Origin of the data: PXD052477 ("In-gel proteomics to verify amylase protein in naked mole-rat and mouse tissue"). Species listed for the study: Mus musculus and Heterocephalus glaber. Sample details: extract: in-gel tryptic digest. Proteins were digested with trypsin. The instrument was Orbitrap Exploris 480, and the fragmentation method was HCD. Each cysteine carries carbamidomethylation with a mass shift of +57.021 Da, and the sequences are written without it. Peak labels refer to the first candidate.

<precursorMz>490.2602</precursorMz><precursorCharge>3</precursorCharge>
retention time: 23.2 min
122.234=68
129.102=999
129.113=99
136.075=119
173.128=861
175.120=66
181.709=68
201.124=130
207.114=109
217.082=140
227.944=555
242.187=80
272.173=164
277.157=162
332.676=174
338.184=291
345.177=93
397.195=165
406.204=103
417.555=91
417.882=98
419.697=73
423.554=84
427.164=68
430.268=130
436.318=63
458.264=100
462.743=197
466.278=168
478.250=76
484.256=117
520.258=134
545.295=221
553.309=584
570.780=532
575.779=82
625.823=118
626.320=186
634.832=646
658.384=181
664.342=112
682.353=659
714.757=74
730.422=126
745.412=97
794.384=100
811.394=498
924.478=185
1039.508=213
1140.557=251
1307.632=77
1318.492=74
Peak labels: 129.11 is R immonium, 136.08 is Y immonium, 173.13 is a2, 175.12 is y1, 201.12 is b2, 217.08 is internal TD, 242.19 is internal LK, 277.16 is y4++, 332.68 is y5-H2O++, 338.18 is y2, 345.18 is internal KTD, 397.20 is y6-H2O++, 406.20 is y6++, 423.55 is y10+++, 430.27 is b4, 458.26 is internal LKTD, 462.74 is y7++, 466.28 is y3, 484.26 is prec-H2O+++, 520.26 is y8++, 545.30 is b5, 553.31 is y4, 570.78 is y9++, 625.82 is y10-H2O++, 626.32 is y10-NH3++, 634.83 is y10++, 658.38 is b6, 664.34 is y5-H2O, 682.35 is y5, 811.39 is y6, 924.48 is y7, 1039.51 is y8, 1140.56 is y9
First choice: SLKTDIEESKYR [secure]
PTMs: none
Chemical formula: C63H105N17O23
Monoisotopic mass: 1467.7569 Da
Explained intensity: 72%
Cleavages seen: 10 of 11